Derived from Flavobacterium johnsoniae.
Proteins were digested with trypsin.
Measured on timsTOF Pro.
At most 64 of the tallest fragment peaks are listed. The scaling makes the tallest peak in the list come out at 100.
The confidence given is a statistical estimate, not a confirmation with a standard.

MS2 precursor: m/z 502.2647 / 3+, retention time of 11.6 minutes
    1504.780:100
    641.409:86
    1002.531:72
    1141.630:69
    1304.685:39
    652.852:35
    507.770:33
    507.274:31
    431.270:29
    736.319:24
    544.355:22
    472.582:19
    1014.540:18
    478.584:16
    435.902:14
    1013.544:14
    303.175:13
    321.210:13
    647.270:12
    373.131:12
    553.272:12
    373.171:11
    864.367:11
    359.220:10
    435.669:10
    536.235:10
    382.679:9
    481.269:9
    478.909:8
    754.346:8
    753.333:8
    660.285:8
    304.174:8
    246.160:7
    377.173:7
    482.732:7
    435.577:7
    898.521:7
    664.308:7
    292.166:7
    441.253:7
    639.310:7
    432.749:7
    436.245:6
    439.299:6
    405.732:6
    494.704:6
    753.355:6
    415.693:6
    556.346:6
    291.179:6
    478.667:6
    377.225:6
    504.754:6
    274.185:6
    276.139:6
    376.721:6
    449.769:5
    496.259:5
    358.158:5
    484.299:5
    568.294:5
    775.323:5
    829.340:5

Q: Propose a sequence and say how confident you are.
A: AEYKDEQPLKGAR (0.99)

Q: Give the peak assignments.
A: y2 (246.160), y3 (303.175), y4 (431.270), y5 (544.355), y6 (641.409), y6++ (321.210), y8 (898.521), y9 (1013.544), y9++ (507.274), y10 (1141.630), y11 (1304.685), y11++ (652.852), y12+++ (478.584), b6 (736.319), b7 (864.367), y7-NH3++ (376.721), y8-NH3++ (441.253), p-H2O+++ (496.259), p (1504.780), int. YK (292.166), int. KDE (373.171), int. EYKD (536.235), y9 M+1 (1014.540)